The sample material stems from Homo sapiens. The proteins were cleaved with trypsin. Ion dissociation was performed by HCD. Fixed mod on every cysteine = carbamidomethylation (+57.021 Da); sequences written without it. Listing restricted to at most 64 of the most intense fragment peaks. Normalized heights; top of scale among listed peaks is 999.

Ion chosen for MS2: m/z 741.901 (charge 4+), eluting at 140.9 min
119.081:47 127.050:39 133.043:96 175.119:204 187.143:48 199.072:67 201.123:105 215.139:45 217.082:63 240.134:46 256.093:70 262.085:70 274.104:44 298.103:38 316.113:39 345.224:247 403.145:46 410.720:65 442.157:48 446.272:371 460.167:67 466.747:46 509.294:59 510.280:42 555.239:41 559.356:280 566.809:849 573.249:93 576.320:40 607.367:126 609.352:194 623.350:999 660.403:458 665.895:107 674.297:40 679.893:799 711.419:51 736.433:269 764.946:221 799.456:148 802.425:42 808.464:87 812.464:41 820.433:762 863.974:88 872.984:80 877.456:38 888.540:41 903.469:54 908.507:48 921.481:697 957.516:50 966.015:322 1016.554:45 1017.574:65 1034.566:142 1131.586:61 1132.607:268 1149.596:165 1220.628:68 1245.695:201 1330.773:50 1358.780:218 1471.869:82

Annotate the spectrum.
* 175.119 = y1
* 345.224 = y3
* 446.272 = y4
* 559.356 = y5
* 660.403 = y6
* 820.433 = y7
* 410.720 = y7^2
* 921.481 = y8
* 1034.566 = y9
* 1149.596 = y10
* 1220.628 = y11
* 201.123 = b2
* 607.367 = b5
* 888.540 = b8
* 1017.574 = b9
* 509.294 = b9^2
* 1132.607 = b10
* 566.809 = b10^2
* 1245.695 = b11
* 623.350 = b11^2
* 1358.780 = b12
* 679.893 = b12^2
* 1471.869 = b13
* 736.433 = b13^2
* 764.946 = b14^2
* 808.464 = b15^2
* 872.984 = b16^2
* 908.507 = b17^2
* 966.015 = b18^2
* 802.425 = y7-H2O
* 903.469 = y8-H2O
* 1016.554 = y9-H2O
* 1131.586 = y10-H2O
* 799.456 = b15-H2O^2
* 863.974 = b16-H2O^2
* 187.143 = int(LT-CO)
* 199.072 = int(SE-H2O)
* 215.139 = int(LT)
* 217.082 = int(SE)
* 256.093 = int(GSE-H2O)
* 262.085 = int(TC)
* 274.104 = int(GSE)
* 298.103 = int(EAN[+0.9840]-H2O)
* 316.113 = int(EAN[+0.9840])
* 403.145 = int(SEAN[+0.9840])
* 133.043 = immonium C(cam)

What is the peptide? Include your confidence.
1. LSLHRPALEDLLLGSEAN[+0.9840]LTCTLTGLR | 99%

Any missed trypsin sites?
None were missed.

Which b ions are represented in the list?
b2, b5, b8, b9, b10, b11, b12, b13, b14, b15, b16, b17 and b18.